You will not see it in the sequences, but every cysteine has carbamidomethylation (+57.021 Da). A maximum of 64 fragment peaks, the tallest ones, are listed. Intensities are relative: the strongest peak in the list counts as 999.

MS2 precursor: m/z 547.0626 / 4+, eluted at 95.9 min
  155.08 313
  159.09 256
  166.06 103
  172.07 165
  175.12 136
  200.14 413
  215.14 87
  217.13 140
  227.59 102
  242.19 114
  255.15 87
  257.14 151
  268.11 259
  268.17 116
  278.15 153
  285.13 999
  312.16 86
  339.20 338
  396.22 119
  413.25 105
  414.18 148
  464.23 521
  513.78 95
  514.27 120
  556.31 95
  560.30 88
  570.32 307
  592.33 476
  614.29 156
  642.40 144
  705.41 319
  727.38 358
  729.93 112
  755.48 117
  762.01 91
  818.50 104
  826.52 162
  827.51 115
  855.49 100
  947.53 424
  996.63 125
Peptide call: FHESLLKGNLVELLKWMK
Confidence: 99%
Calculated mass: 2184.2129 Da
Precursor mass error: +3.8 ppm
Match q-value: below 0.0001
Protein's organism: Myxococcus xanthus
Precursor neutral mass: 2184.221 Da
Order taken from the database: F1-H2, S4-L5, K7-N9, M17-K18
Interpreted peaks:
* 159.09 = immonium W
* 172.07 = int. GN
* 242.19 = int. LK
* 257.14 = a2+
* 278.15 = y2+
* 285.13 = b2+
* 413.25 = int. LKGN
* 414.18 = b3+
* 464.23 = y3+
* 513.78 = b9++
* 570.32 = b10++
* 592.33 = y4+
* 614.29 = b5+
* 705.41 = y5+
* 727.38 = b6+
* 729.93 = y12++
* 818.50 = y6+
* 947.53 = y7+

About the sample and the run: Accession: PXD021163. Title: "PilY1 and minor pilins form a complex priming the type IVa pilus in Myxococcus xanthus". The origin of the sample is Myxococcus xanthus DK 1622. Peptides were produced with trypsin as the protease. The mass spectrometer used for acquisition was Q Exactive.